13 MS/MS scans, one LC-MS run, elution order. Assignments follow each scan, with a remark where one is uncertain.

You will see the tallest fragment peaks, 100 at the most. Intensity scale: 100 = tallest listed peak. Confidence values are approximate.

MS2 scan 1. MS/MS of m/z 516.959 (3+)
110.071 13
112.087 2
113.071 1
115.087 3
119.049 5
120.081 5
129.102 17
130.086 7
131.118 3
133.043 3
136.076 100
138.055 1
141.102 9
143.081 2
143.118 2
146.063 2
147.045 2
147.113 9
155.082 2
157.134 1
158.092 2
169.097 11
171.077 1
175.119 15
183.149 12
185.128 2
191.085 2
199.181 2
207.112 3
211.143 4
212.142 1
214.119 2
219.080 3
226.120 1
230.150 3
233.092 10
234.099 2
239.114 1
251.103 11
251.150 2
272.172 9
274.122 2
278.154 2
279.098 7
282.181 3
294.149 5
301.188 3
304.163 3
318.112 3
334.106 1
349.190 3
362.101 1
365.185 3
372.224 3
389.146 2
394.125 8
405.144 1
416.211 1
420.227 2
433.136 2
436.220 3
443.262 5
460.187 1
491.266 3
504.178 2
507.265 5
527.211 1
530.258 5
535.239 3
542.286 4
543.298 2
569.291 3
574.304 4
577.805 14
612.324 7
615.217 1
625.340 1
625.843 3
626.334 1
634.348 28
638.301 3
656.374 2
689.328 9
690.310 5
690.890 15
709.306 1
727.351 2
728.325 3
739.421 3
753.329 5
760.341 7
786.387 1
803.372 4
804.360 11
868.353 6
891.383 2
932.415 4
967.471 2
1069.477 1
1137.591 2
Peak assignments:
m/z 110.071: imm(H)
m/z 112.087: imm(R-NH3)
m/z 141.102: a2
m/z 158.092: y1-NH3
m/z 169.097: b2
m/z 175.119: y1
m/z 282.181: b3
m/z 542.286: y9++
m/z 569.291: y10-NH3++
m/z 577.805: y10++
m/z 612.324: y5
m/z 625.340: y11-H2O++
m/z 634.348: y11++
m/z 690.890: y12++
m/z 727.351: y6
m/z 739.421: y13++
m/z 967.471: y8-NH3
Hits:
* APIIAVTRN(deam)HQTAR (98%)
PTMs: deamidation on N9 | Chemical formula: C66H113N23O20 | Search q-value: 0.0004

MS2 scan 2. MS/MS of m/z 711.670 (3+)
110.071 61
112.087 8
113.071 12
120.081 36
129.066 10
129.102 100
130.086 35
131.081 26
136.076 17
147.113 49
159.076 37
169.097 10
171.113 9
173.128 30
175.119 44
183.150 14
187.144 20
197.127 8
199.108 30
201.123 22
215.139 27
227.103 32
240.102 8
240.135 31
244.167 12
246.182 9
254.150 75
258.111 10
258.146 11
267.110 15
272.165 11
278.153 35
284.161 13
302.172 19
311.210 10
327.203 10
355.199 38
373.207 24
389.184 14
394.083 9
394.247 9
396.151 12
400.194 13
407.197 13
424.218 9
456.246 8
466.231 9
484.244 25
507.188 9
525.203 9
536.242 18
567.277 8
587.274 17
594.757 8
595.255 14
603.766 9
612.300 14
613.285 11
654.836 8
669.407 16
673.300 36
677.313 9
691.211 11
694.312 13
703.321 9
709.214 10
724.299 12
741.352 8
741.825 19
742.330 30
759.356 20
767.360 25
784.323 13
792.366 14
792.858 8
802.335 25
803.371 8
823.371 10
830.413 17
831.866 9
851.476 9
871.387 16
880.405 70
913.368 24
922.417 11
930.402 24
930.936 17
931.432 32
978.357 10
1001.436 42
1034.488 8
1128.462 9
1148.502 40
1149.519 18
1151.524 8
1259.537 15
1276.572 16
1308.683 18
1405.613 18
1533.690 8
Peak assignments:
m/z 110.071: imm(H)
m/z 120.081: imm(F)
m/z 129.102: y1-H2O
m/z 130.086: y1-NH3
m/z 131.081: a2
m/z 147.113: y1
m/z 159.076: b2
m/z 171.113: int TP-CO
m/z 173.128: int SL-CO
m/z 187.144: int LT-CO
m/z 197.127: int LT-H2O
m/z 199.108: int TP
m/z 201.123: int SL
m/z 215.139: int LT
m/z 227.103: int PE
m/z 240.135: int EK-H2O
m/z 244.167: a3
m/z 254.150: b3-H2O
m/z 258.111: int EQ
m/z 258.146: int EK
m/z 267.110: int EH
m/z 272.165: b3
m/z 278.153: y2
m/z 284.161: int SLT-H2O
m/z 302.172: int SLT
m/z 355.199: b4-H2O
m/z 373.207: b4
m/z 389.184: y3-H2O
m/z 396.151: int EHE
m/z 407.197: y3
m/z 456.246: int TPEK
m/z 484.244: b9-NH3++
m/z 536.242: y4
m/z 612.300: int PEKEQ
m/z 673.300: y5
m/z 694.312: y11-H2O++
m/z 767.360: y12++
m/z 784.323: y6-H2O
m/z 802.335: y6
m/z 823.371: y13-NH3++
m/z 831.866: y13++
m/z 871.387: y14-H2O++
m/z 880.405: y14++
m/z 913.368: y7-NH3
m/z 922.417: y15-NH3++
m/z 930.402: y7
m/z 930.936: y15++
m/z 931.432: y15++ isotope
m/z 1001.436: y8
m/z 1148.502: y9
m/z 1259.537: y10-NH3
m/z 1276.572: y10
m/z 1405.613: y11
m/z 1533.690: y12
Hits:
* ASLTPEKEQFAQEHEEMK selected as M+1 (99%)
PTMs: none | Chemical formula: C91H142N24O33S | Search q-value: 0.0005

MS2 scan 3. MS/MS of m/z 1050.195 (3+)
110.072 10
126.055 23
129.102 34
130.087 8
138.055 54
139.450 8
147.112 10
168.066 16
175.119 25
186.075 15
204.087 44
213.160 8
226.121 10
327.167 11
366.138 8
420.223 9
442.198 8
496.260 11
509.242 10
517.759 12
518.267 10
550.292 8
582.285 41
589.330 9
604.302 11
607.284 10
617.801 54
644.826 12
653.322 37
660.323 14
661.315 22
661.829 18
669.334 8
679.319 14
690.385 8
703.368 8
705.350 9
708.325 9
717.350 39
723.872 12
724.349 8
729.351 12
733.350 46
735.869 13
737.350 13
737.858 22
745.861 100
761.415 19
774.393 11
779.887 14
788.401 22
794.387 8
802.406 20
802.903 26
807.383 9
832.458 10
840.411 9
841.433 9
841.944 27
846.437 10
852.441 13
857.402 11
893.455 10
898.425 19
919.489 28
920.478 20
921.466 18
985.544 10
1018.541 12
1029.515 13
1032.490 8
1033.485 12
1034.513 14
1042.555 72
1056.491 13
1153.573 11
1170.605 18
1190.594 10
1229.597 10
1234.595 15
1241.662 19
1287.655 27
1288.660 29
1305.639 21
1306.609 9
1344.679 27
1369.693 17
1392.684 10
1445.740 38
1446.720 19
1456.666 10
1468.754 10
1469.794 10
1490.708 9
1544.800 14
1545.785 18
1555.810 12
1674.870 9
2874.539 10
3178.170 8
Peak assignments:
m/z 110.072: imm(H)
m/z 129.102: y1-H2O
m/z 130.087: y1-NH3
m/z 147.112: y1
m/z 213.160: int IV
m/z 509.242: b8-NH3++
m/z 517.759: b8++
m/z 550.292: b4
m/z 582.285: b9++
m/z 589.330: y5
m/z 617.801: b10++
m/z 653.322: b11++
m/z 661.315: b5-H2O
m/z 679.319: b5
m/z 690.385: y6
m/z 717.350: b12++
m/z 737.350: b13-NH3++
m/z 737.858: b13-NH3++ isotope
m/z 745.861: b13++
m/z 761.415: y7
m/z 802.406: b14++
m/z 802.903: b14++ isotope
m/z 807.383: b6
m/z 832.458: y8
m/z 893.455: b16-H2O++
m/z 919.489: y9
m/z 920.478: b7
m/z 1018.541: y10
m/z 1034.513: b8
m/z 1190.594: y12
m/z 1229.597: b24++
m/z 1234.595: b10
m/z 1287.655: y13
m/z 1288.660: y13 isotope
m/z 1305.639: b11
m/z 1344.679: y14
m/z 1445.740: y15
m/z 1490.708: b13
m/z 1544.800: y16
Hits:
* RQQHEQLNEAAQGIVTGPGDVSAATSQVQK selected as M+1 (99%)
PTMs: none | Chemical formula: C130H215N43O48 | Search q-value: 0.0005

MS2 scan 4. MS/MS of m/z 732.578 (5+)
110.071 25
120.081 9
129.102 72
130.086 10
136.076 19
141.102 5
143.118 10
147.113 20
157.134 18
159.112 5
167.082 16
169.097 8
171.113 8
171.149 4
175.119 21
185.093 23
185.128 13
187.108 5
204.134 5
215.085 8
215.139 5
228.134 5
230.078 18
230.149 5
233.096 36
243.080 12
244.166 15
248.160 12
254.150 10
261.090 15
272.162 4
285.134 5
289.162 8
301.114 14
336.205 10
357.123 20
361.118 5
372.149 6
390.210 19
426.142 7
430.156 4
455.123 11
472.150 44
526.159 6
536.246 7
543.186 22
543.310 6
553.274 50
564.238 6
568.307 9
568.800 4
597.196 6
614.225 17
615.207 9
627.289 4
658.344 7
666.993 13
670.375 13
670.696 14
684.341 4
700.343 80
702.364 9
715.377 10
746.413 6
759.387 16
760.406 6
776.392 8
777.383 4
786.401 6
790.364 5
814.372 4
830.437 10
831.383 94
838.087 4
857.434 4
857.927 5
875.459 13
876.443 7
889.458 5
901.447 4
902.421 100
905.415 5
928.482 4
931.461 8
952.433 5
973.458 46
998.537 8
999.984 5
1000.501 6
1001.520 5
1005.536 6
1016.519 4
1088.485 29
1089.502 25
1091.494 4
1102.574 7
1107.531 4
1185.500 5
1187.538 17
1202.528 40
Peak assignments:
m/z 129.102: y1-H2O
m/z 130.086: y1-NH3
m/z 136.076: imm(Y)
m/z 141.102: b3-H2O++
m/z 143.118: a2
m/z 147.113: y1
m/z 171.113: b2
m/z 244.166: y2
m/z 272.162: y5++
m/z 543.310: y5
m/z 658.344: y6
m/z 715.377: b15++
m/z 759.387: y7
m/z 830.437: y8
m/z 901.447: y9
m/z 998.537: b10-H2O
Hits:
* GLKPGTEYGIGVSAVKEDKESDPATINAATDLDAPK selected as M+1 (80%)
* anything else (20%)

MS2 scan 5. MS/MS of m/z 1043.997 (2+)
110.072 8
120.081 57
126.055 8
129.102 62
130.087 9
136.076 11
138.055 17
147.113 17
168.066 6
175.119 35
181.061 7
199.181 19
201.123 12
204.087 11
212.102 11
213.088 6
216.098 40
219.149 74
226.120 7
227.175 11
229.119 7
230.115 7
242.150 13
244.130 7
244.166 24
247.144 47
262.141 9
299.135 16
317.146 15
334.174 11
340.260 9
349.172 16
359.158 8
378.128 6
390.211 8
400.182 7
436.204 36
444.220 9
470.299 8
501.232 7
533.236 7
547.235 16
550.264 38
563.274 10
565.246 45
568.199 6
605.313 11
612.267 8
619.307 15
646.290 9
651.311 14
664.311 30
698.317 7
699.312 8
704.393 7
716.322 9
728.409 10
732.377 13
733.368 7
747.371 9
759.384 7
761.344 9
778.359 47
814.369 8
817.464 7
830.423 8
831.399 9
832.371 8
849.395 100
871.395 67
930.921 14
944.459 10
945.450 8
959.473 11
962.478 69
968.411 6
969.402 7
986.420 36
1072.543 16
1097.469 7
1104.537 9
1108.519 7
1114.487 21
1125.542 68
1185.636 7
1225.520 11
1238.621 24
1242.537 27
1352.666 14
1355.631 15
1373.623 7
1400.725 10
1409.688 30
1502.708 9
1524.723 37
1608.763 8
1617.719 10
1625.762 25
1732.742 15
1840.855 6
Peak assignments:
m/z 120.081: imm(F)
m/z 129.102: y1-H2O
m/z 130.087: y1-NH3
m/z 136.076: imm(Y)
m/z 147.113: y1
m/z 201.123: int VE-CO
m/z 212.102: int QT-H2O
m/z 216.098: int SQ
m/z 219.149: a2
m/z 229.119: int VE
m/z 230.115: int QT
m/z 244.130: y2-H2O
m/z 247.144: b2
m/z 262.141: y2
m/z 299.135: int SQT-H2O
m/z 317.146: int SQT
m/z 334.174: b3
m/z 349.172: y3
m/z 400.182: int N(deam)GNL
m/z 436.204: y4
m/z 444.220: b4-H2O
m/z 547.235: y5-H2O
m/z 565.246: y5
m/z 664.311: y6
m/z 778.359: y7
m/z 832.371: y8-NH3
m/z 849.395: y8
m/z 944.459: b9-H2O
m/z 962.478: y9
m/z 1108.519: y10-NH3
m/z 1352.666: y12
m/z 1409.688: y13
m/z 1524.723: y14
m/z 1625.762: y15
m/z 1840.855: y17
Hits:
* FVSQTN(deam)GNLYIANVESSDK (99%)
PTMs: deamidation on N6 | Chemical formula: C90H139N23O34 | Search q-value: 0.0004

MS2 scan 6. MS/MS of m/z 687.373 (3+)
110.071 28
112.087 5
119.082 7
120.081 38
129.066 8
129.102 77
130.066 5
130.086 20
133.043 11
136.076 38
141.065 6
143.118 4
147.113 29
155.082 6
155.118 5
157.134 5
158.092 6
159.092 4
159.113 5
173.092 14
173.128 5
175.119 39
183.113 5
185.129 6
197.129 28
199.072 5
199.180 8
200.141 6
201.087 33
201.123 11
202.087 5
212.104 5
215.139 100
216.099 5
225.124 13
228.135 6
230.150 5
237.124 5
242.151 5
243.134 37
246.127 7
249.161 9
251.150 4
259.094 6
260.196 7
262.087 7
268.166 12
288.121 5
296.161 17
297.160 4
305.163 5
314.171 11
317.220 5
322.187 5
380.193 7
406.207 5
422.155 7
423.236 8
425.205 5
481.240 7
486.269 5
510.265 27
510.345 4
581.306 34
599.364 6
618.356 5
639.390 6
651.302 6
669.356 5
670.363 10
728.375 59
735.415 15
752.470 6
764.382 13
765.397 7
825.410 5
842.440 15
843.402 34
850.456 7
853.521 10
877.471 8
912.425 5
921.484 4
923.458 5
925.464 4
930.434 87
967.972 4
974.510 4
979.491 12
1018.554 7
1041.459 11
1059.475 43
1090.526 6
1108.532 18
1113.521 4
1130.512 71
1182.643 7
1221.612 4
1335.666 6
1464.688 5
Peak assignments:
m/z 110.071: imm(H)
m/z 129.102: y1-H2O
m/z 130.086: y1-NH3
m/z 136.076: imm(Y)
m/z 147.113: y1
m/z 230.150: b2
m/z 260.196: y2
m/z 510.345: y4
m/z 639.390: y5
m/z 651.302: b5
m/z 752.470: y6
m/z 764.382: b6
m/z 842.440: y14-NH3++
m/z 853.521: y7
m/z 877.471: b7
m/z 1182.643: y10
Hits:
* TKEEYLINSQTIEHIIK selected as M+1 (90%)
PTMs: none | Chemical formula: C92H151N23O30 | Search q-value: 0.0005

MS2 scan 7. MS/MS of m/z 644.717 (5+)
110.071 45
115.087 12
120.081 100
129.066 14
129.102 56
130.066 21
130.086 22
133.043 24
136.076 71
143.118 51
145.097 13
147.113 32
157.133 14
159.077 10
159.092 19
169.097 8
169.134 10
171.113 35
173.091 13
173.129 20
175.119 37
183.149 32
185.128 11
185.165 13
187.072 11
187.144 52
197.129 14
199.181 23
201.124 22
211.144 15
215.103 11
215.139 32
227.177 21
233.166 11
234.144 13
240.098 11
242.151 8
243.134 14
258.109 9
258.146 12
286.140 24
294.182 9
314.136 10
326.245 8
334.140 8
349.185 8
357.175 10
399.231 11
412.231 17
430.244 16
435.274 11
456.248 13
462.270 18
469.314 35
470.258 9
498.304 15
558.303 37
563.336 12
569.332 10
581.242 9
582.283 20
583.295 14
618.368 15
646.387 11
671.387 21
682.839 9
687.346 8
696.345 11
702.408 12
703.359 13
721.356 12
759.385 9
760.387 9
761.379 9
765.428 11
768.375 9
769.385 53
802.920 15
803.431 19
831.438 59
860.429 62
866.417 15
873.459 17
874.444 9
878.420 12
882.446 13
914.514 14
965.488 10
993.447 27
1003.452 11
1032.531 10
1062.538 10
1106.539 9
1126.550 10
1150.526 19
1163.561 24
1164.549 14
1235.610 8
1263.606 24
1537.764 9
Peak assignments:
m/z 110.071: imm(H)
m/z 120.081: imm(F)
m/z 129.102: y1-H2O
m/z 130.086: y1-NH3
m/z 133.043: imm(C(cam))
m/z 143.118: a2
m/z 147.113: y1
m/z 159.092: imm(W)
m/z 171.113: b2
m/z 258.146: y2-NH3
m/z 286.140: int VDA
m/z 314.136: int PTD
m/z 412.231: y3
m/z 456.248: b5
m/z 569.332: b6
m/z 581.242: int PPPC(cam)E
m/z 760.387: y12-H2O++
m/z 769.385: y12++
m/z 882.446: y6
m/z 1537.764: y12
Hits:
* AVVDALPPPC(cam)ESAC(cam)TIPTDVDKWFHHQK selected as M+1 (90%)
PTMs: carbamidomethylation on C10 and carbamidomethylation on C14 | Chemical formula: C143H216N38O43S2 | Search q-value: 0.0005

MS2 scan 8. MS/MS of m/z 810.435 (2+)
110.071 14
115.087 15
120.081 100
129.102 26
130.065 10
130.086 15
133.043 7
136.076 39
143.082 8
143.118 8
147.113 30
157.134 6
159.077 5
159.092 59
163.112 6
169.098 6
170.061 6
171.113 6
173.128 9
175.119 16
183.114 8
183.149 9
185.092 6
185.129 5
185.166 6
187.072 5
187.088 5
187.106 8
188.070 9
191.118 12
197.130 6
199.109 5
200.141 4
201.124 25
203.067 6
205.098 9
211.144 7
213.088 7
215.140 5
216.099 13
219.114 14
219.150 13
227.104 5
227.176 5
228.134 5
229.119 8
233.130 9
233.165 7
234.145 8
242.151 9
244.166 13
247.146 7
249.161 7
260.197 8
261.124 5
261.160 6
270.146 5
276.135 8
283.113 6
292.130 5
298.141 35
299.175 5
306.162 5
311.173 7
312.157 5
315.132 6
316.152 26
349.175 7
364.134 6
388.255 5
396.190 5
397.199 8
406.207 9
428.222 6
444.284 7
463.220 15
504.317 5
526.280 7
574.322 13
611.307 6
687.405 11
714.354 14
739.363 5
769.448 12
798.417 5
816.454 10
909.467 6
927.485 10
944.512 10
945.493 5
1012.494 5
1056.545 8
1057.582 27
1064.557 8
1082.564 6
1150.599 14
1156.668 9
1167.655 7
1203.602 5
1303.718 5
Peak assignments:
m/z 120.081: imm(F)
m/z 129.102: y1-H2O
m/z 130.086: y1-NH3
m/z 147.113: y1
m/z 203.067: b2
m/z 260.197: y2
m/z 298.141: b3-H2O
m/z 315.132: int GEQ
m/z 316.152: b3
m/z 388.255: y3
m/z 463.220: b4
m/z 574.322: y5
m/z 687.405: y6
m/z 816.454: y7
m/z 927.485: y8-NH3
m/z 944.512: y8
m/z 1057.582: y9
m/z 1156.668: y10
m/z 1303.718: y11
Hits:
* DSLFVLQELGEQLK selected as M+1 (99%)
PTMs: none | Chemical formula: C73H119N17O24 | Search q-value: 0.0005

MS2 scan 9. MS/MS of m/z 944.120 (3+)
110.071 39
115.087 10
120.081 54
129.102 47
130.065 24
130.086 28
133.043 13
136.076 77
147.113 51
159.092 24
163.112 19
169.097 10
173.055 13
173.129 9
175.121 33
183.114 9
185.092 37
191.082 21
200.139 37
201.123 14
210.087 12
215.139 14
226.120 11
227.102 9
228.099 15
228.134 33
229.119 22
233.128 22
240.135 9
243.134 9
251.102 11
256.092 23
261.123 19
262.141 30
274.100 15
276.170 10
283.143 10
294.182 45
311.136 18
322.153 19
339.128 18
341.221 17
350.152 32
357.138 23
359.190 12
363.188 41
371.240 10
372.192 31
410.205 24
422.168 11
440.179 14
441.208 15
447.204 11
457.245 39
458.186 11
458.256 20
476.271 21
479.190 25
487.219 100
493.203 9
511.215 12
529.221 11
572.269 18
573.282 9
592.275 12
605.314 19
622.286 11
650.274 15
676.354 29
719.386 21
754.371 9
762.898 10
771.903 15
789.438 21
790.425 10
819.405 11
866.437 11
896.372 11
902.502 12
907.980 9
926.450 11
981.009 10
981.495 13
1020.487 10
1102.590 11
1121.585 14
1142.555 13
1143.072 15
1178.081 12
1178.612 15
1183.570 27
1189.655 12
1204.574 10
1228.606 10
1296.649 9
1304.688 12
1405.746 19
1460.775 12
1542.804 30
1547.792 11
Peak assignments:
m/z 110.071: imm(H)
m/z 120.081: imm(F)
m/z 129.102: y1-H2O
m/z 130.086: y1-NH3
m/z 133.043: imm(C(cam))
m/z 136.076: imm(Y)
m/z 147.113: y1
m/z 173.055: b2
m/z 256.092: b3-H2O
m/z 262.141: y2
m/z 274.100: b3
m/z 357.138: b4-H2O
m/z 363.188: y3
m/z 458.186: b5-H2O
m/z 458.256: y4-H2O
m/z 476.271: y4
m/z 529.221: b6-H2O
m/z 605.314: y5
m/z 676.354: y6
m/z 762.898: y14-H2O++
m/z 771.903: y14++
m/z 789.438: y7
m/z 981.009: y18++
m/z 1142.555: y20++
m/z 1178.081: y21++
m/z 1189.655: y11
m/z 1228.606: y22++
m/z 1304.688: y12
m/z 1405.746: y13
m/z 1542.804: y14
Hits:
* N(deam)GTTTAC(cam)YFGTIHTDSSLLLAEITDK (90%)
PTMs: deamidation on N1 and carbamidomethylation on C7 | Chemical formula: C122H192N30O45S

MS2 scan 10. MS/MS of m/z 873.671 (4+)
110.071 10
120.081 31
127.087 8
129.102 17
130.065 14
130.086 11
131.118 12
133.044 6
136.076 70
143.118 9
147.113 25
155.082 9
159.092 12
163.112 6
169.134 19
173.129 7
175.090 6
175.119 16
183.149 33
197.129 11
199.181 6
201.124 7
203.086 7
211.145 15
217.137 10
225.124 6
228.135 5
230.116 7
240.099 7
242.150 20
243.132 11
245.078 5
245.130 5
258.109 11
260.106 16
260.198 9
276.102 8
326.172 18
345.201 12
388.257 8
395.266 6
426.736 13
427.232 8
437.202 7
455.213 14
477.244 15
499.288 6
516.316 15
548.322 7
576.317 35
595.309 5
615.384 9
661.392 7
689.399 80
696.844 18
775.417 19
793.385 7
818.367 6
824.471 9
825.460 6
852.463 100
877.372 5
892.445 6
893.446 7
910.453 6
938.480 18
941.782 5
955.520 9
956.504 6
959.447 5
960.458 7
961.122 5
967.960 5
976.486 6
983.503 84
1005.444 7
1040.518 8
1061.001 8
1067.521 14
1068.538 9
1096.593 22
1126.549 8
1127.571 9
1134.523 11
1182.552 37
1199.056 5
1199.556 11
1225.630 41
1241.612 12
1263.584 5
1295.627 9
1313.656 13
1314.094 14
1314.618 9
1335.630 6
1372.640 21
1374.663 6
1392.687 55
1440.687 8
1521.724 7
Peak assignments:
m/z 120.081: imm(F)
m/z 129.102: y1-H2O
m/z 130.086: y1-NH3
m/z 147.113: y1
m/z 159.092: imm(W)
m/z 225.124: b2-NH3
m/z 242.150: b2
m/z 326.172: y8+++
m/z 595.309: b5-NH3
m/z 910.453: y15++
m/z 941.782: y23+++
m/z 959.447: y8-NH3
m/z 967.960: y16++
m/z 976.486: y8
m/z 1061.001: y17++
m/z 1134.523: y18++
m/z 1199.056: y19++
m/z 1199.556: y19++ isotope
m/z 1263.584: y20++
m/z 1314.094: y21++
m/z 1335.630: y11
m/z 1440.687: y24++
Hits:
* LQEQLGPVTQ(deam)EFWDNLEKETEGLREEMNK (85%)
* anything else (15%)
PTMs: deamidation on Q10 | Chemical formula: C151H235N39O54S | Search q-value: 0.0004

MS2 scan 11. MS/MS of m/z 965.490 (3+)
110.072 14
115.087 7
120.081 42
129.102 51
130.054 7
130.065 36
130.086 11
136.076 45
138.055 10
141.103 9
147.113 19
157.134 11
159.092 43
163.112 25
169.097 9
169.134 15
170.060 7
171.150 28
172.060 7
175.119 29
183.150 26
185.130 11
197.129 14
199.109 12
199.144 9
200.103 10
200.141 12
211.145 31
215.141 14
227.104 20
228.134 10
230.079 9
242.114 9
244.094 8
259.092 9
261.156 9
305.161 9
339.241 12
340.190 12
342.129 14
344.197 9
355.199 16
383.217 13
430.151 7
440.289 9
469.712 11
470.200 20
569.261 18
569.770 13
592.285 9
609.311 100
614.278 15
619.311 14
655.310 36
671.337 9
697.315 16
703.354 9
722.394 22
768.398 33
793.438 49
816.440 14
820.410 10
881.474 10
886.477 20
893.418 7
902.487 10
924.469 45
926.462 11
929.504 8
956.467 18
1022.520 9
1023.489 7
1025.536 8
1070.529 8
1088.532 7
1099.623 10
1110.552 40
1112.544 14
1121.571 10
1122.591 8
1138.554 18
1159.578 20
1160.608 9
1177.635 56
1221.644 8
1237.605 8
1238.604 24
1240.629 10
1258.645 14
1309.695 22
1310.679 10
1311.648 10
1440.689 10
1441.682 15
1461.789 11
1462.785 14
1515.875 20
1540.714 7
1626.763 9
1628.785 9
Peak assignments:
m/z 110.072: imm(H)
m/z 159.092: imm(W)
m/z 171.150: a2
m/z 175.119: y1
m/z 199.144: b2
m/z 305.161: y5++
m/z 340.190: int IPE
m/z 342.129: int PED
m/z 383.217: y3
m/z 569.261: int PEDQV
m/z 592.285: y5-NH3
m/z 609.311: y5
m/z 697.315: int PEDQVQ
m/z 722.394: y6
m/z 793.438: y7
m/z 924.469: y8
m/z 956.467: y17++
m/z 1110.552: y9
m/z 1238.604: y10
m/z 1440.689: y12
m/z 1441.682: y12 isotope
m/z 1626.763: y14
Hits:
* VVPEDQVQSTALSVMAQWMAIPEHAR selected as M+1 (85%)
* anything else (15%)
PTMs: none | Chemical formula: C126H201N35O39S2 | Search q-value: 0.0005

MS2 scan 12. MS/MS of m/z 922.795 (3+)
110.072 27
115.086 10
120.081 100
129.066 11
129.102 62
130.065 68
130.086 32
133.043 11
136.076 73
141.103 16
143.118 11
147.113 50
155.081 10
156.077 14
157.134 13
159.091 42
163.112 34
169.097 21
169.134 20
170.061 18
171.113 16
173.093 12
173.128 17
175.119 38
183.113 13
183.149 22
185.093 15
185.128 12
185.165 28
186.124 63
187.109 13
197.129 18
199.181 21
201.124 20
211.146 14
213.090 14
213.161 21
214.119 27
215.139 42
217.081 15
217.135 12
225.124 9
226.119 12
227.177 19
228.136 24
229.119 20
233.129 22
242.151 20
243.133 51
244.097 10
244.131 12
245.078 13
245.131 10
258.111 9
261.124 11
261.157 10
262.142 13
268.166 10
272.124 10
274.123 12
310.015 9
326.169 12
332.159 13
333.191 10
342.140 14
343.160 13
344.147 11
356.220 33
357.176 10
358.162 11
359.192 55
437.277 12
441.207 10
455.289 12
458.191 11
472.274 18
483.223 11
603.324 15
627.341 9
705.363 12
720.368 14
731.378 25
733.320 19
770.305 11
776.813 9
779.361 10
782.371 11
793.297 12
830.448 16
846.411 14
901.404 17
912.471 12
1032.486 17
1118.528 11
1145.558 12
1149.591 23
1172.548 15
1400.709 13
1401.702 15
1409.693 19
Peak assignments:
m/z 120.081: imm(F)
m/z 129.102: y1-H2O
m/z 130.086: y1-NH3
m/z 136.076: imm(Y)
m/z 147.113: y1
m/z 215.139: a2
m/z 225.124: b2-H2O
m/z 243.133: b2
m/z 244.131: y2-H2O
m/z 262.142: y2
m/z 272.124: int VGD
m/z 332.159: int PYA
m/z 344.147: int VED
m/z 356.220: b3
m/z 359.192: y3
m/z 437.277: b4-H2O
m/z 455.289: b4
m/z 472.274: y4
m/z 483.223: int YATF
m/z 603.324: y5
m/z 627.341: b6
m/z 705.363: y12++
m/z 731.378: y6
m/z 830.448: y7
m/z 912.471: b9
m/z 1118.528: y20-H2O++
m/z 1149.591: y10
m/z 1409.693: y12
Hits:
* EILVGDVGQ(deam)TVEDPYATFVQMLPDK selected as M+1 (55%)
* EILVGDVGQTVEDPYATFVQMLPDK selected as M+2 (35%)
The 1 Da shift has two readings: isotope or deamidation.

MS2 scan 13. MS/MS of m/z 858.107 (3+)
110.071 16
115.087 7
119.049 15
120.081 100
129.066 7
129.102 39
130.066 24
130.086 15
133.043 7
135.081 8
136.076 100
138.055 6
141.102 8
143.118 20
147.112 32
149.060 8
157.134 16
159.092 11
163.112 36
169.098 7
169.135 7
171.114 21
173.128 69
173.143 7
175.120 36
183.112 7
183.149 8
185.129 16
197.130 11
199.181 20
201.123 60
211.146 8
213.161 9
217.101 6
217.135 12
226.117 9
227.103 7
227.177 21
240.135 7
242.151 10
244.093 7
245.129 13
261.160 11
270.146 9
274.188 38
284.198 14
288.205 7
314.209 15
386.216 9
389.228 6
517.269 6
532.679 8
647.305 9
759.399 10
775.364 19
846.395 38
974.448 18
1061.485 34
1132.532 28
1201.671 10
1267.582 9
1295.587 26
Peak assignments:
m/z 120.081: imm(F)
m/z 136.076: imm(Y)
m/z 157.134: int LA-CO
m/z 173.128: a2
m/z 175.120: y1
m/z 183.112: b2-H2O
m/z 185.129: int LA
m/z 201.123: b2
m/z 213.161: int VL
m/z 274.188: y2
m/z 284.198: int VLA
m/z 314.209: b3
m/z 759.399: b8-H2O
m/z 775.364: y6
m/z 846.395: y7
m/z 974.448: y8
m/z 1061.485: y9
m/z 1132.532: y10
m/z 1295.587: y11
Hits:
* TVLASAFSVLSSIYASQAEQEDVR selected as M+1 (90%)
PTMs: none | Chemical formula: C112H179N29O40 | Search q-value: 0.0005

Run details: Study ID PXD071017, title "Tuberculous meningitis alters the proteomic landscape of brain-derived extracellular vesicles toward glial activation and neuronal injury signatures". The sample derives from Oryctolagus cuniculus. Conditions of this sample: material: brain-derived extracellular vesicles. The proteins had been digested by trypsin. Instrument of acquisition: Orbitrap Exploris 240.